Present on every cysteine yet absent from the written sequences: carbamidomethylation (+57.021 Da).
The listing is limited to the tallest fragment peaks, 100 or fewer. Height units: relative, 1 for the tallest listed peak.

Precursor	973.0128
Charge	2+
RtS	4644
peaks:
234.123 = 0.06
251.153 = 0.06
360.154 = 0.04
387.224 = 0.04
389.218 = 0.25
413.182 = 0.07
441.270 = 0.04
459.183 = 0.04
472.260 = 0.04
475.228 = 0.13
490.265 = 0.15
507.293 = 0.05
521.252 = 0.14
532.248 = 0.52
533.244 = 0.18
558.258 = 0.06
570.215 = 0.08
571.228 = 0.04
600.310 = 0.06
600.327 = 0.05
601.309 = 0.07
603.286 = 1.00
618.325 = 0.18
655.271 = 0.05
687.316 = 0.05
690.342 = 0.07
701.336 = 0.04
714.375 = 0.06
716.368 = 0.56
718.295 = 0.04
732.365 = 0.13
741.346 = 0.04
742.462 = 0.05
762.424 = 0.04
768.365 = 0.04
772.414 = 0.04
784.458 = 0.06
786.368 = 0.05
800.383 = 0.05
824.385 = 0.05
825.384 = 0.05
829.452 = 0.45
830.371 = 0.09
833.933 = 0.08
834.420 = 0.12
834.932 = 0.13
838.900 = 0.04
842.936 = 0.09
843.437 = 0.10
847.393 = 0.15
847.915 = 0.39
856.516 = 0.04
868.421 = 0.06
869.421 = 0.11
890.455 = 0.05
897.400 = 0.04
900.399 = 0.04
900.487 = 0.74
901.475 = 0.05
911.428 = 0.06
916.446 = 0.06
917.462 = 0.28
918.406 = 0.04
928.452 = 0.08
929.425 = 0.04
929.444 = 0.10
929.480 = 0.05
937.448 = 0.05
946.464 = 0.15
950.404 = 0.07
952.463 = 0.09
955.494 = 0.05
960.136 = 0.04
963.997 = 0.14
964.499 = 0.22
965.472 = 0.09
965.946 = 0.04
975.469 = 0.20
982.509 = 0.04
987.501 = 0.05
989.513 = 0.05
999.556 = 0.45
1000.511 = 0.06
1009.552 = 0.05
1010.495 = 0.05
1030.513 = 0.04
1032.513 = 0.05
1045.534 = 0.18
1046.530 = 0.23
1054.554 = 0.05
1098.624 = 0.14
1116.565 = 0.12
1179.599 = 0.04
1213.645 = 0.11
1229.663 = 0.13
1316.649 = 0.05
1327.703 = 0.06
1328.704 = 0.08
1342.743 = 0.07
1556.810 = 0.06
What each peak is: 389.218 -> b3, 459.183 -> TQND internal, 472.260 -> b4-H2O, 475.228 -> y4, 490.265 -> b4, 532.248 -> y5, 600.310 -> b5-H2O, 603.286 -> y6, 618.325 -> b5, 716.368 -> y7, 732.365 -> b6, 829.452 -> y8, 830.371 -> b7-NH3, 833.933 -> y16-H2O^2+, 834.420 -> y16-NH3^2+, 842.936 -> y16^2+, 843.437 -> y16^2+ isotope, 847.393 -> b7, 900.487 -> y9, 928.452 -> b8-H2O, 929.444 -> b8-NH3, 946.464 -> b8, 963.997 -> prec-H2O^2+, 964.499 -> prec-NH3^2+, 999.556 -> y10, 1045.534 -> b9, 1046.530 -> b9 isotope, 1098.624 -> y11, 1116.565 -> b10, 1213.645 -> y12, 1229.663 -> b11, 1327.703 -> y13, 1328.704 -> y13 isotope, 1342.743 -> b12, 1556.810 -> y15
ID: FIQTQNDVVALLAGQDGR (firm, 99%)
Chemical formula: C84H137N25O28
Error: +2.3 ppm
Backbone bonds with an ion: 13 of 17
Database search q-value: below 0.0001
Order not fixed by the main ion series: F1-I2, Q15-R18

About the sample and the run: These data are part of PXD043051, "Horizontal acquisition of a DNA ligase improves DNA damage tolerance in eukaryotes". Organism(s): Adineta vaga. Digested with trypsin. Data were collected on timsTOF Pro.